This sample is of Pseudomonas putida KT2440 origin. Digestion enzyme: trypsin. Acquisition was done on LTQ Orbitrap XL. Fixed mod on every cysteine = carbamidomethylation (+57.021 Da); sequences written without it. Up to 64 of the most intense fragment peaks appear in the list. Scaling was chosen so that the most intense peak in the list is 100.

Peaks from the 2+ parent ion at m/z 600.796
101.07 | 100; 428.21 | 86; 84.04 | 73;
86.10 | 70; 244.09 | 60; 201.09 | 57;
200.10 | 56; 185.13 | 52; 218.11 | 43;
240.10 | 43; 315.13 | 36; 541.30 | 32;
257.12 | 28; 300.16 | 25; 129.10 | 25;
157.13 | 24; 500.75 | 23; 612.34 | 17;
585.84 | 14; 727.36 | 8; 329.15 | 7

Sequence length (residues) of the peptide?
Number of residues: 11.

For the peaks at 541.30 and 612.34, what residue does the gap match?
The peaks are 71.04 apart, matching alanine (A) with residue mass 71.04.

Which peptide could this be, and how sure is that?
{"LADQLADQQQA": "99%"}

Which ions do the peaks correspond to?
immonium Q-NH3 84.04 | immonium L/I 86.10 | immonium Q 101.07 | a(2) 157.13 | b(2) 185.13 | y(2)-H2O 200.10 | y(2)-NH3 201.09 | y(2) 218.11 | int. DQ 244.09 | int. QQ 257.12 | b(3) 300.16 | int. ADQ 315.13 | y(3)-NH3 329.15 | b(4) 428.21 | b(5) 541.30 | b(6) 612.34 | b(7) 727.36